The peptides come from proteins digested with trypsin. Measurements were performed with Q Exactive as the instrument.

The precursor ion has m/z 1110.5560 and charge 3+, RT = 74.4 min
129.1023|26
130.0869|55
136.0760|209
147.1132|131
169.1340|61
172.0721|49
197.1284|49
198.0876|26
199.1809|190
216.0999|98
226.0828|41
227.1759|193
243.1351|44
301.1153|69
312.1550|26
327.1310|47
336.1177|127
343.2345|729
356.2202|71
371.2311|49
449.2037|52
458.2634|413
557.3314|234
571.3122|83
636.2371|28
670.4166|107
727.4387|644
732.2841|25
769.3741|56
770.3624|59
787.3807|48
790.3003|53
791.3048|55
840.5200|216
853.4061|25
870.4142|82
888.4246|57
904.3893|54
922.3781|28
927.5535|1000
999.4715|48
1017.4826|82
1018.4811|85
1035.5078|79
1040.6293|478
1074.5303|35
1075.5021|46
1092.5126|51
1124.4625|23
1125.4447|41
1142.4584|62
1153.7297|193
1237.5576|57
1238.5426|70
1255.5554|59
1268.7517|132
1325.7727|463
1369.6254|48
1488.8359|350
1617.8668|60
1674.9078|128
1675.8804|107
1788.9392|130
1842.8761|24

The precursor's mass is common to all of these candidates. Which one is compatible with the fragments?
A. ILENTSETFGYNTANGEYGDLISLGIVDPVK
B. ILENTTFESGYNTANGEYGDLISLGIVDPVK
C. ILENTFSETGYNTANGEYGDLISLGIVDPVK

Option A, ILENTSETFGYNTANGEYGDLISLGIVDPVK. A count of matched b and y ions gives 24 for A, 22 for B and 22 for C.

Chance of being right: 99%
Peak annotations: 129.1023 = y1-H2O | 130.0869 = y1-NH3 | 136.0760 = Y immonium | 147.1132 = y1 | 169.1340 = int PV-CO | 172.0721 = int NG | 197.1284 = int PV | 198.0876 = int NT-H2O | 199.1809 = a2 | 216.0999 = int NT | 227.1759 = b2 | 243.1351 = int LE | 301.1153 = int NGE | 312.1550 = int VDP | 336.1177 = int YGD | 343.2345 = y3 | 356.2202 = b3 | 371.2311 = int ISLG | 449.2037 = int YGDL | 458.2634 = y4 | 557.3314 = y5 | 571.3122 = b5 | 670.4166 = y6 | 727.4387 = y7 | 769.3741 = b7-H2O | 770.3624 = b7-NH3 | 787.3807 = b7 | 840.5200 = y8 | 870.4142 = b8-H2O | 888.4246 = b8 | 927.5535 = y9 | 1017.4826 = b9-H2O | 1018.4811 = b9-NH3 | 1035.5078 = b9 | 1040.6293 = y10 | 1075.5021 = b10-NH3 | 1092.5126 = b10 | 1153.7297 = y11 | 1268.7517 = y12 | 1325.7727 = y13 | 1369.6254 = b12 | 1488.8359 = y14 | 1617.8668 = y15 | 1674.9078 = y16 | 1788.9392 = y17